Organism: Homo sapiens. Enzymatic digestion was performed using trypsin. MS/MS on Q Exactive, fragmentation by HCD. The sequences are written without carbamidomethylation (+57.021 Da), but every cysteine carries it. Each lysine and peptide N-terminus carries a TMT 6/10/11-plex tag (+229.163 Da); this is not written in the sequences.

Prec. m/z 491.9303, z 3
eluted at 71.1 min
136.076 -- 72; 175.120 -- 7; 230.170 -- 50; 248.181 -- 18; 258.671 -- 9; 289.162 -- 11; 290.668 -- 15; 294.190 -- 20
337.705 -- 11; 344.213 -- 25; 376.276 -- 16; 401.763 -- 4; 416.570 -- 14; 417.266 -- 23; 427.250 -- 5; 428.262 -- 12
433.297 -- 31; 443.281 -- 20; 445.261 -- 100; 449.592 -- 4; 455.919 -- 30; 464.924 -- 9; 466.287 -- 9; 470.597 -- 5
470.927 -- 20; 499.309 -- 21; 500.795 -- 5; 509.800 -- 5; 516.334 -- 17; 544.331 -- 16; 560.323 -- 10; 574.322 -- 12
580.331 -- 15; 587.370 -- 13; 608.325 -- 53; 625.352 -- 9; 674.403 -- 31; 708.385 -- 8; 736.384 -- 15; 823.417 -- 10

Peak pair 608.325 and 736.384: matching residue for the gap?
The step is 128.059; glutamine (Q) has residue mass 128.059 and matches it.

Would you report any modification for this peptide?
Yes, namely oxidation on M7.

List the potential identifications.
NTYQSAM(+15.99)GK 99%

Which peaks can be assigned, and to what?
136.076: immonium Y
230.170: intact tag
258.671: y3-CH4SO^2+
290.668: y3^2+
344.213: b1
376.276: y1
417.266: a2
427.250: b2-H2O
433.297: y2
445.261: b2
470.597: prec-CH4SO^3+
516.334: y3-CH4SO
580.331: y3
587.370: y4-CH4SO
608.325: b3
674.403: y5-CH4SO
708.385: a4
736.384: b4
823.417: b5